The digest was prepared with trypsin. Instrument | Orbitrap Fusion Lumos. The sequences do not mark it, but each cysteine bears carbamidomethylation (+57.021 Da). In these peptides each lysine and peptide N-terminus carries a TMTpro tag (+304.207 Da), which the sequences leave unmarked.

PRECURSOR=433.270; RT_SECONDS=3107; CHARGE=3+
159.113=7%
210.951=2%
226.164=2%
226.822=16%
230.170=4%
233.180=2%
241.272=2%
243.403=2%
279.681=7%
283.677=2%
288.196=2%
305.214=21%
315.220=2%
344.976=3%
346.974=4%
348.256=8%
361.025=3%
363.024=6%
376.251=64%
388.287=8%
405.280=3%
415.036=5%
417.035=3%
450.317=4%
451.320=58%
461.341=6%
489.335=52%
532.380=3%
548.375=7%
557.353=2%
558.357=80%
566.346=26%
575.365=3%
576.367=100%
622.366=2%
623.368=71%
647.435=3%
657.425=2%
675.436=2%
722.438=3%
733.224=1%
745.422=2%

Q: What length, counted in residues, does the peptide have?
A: A total of 7 residues.

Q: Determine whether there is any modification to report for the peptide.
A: No.

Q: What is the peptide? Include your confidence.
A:
* AISVGDK - 95%

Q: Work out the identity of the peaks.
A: 576.367 b3 | 558.357 b3-H2O | 623.368 y3 | 376.251 b1 | 451.320 y1 | 489.335 b2 | 566.346 y2 | 305.214 intact tag | 348.256 a1 | 548.375 a3 | 461.341 a2 | 722.438 y4 | 675.436 b4 | 283.677 y2++ | 226.164 y1++ | 657.425 b4-H2O

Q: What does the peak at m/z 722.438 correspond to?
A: The ion observed at m/z 722.438 is y4. It represents the last 4 residues (VGDK), charge 1+.

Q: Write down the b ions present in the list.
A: b1, b2, b3 and b4.

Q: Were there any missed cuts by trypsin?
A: There are none.